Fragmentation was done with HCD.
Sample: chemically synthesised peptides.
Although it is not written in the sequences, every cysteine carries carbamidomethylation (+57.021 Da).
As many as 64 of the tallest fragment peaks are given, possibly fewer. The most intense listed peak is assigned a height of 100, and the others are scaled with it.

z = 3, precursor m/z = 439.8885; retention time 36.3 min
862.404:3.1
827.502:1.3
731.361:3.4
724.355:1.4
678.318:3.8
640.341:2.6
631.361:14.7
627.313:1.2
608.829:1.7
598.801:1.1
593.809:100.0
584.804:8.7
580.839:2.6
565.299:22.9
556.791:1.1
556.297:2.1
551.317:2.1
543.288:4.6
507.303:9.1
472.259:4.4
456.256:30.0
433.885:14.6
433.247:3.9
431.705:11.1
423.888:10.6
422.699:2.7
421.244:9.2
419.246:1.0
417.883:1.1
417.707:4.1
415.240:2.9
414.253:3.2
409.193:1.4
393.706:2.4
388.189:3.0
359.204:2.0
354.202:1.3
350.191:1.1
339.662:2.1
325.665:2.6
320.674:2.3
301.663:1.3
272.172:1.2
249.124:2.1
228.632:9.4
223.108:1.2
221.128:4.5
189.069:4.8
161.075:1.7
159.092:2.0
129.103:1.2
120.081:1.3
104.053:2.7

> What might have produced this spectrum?
MGWRFPSPSPR
Assignment confidence: confident
Could also be: -

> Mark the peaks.
104.053 is M immonium, 120.081 is F immonium, 159.092 is W immonium, 161.075 is a2, 189.069 is b2, 228.632 is y4^2+, 272.172 is y2, 320.674 is y6^2+, 339.662 is b5^2+, 359.204 is y3, 388.189 is b6^2+, 422.699 is b7-H2O^2+, 431.705 is b7^2+, 433.885 is precursor-H2O^3+, 456.256 is y4, 472.259 is y8^2+, 543.288 is y5, 556.297 is y9-H2O^2+, 556.791 is y9-NH3^2+, 565.299 is y9^2+, 584.804 is y10-H2O^2+, 593.809 is y10^2+, 640.341 is y6, 678.318 is b5, 862.404 is b7